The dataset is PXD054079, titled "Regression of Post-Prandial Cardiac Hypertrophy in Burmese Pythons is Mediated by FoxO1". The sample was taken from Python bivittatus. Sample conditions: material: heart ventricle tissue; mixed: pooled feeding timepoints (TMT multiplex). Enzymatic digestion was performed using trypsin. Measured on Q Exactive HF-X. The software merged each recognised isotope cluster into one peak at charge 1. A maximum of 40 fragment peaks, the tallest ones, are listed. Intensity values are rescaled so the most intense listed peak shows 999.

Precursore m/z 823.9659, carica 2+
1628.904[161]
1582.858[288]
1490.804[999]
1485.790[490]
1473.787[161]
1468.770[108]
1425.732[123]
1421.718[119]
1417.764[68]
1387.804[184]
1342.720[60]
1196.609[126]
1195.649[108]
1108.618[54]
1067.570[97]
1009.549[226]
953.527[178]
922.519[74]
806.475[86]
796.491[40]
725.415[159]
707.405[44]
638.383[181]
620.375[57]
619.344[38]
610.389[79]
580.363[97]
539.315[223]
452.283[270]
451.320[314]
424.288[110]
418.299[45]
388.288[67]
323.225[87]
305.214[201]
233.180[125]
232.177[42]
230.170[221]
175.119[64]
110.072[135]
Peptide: [TMTpro]-FSVSVENEK[TMTpro] 99%
PTMs: a TMTpro tag on the N-terminus and a TMTpro tag on K9 | Molecular formula: C61[13C]14H121N13[15N]4O23 | Monoisotopic mass: 1645.9172 Da | Error: +0.0 ppm | Bonds covered: 7 of 8 | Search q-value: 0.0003 | From protein: IgGFc-binding protein-like (LOC103058029, A0A9F5N504) | Residues: 990-998 | Species: Python bivittatus | Observed mass: 1645.917 Da | Order not shown by the fragments: V5-E6
Fragment ions: y1 = 451.320; y2 = 580.363; y5 = 922.519; y6 = 1009.549; y7 = 1108.618; y8 = 1195.649; b1 = 452.283; b2 = 539.315; b3 = 638.383; b4 = 725.415; b6 = 953.527; b7 = 1067.570; b8 = 1196.609; b3-H2O = 620.375; b4-H2O = 707.405; b5-H2O = 806.475; a1 = 424.288; a3 = 610.389; whole tag = 305.214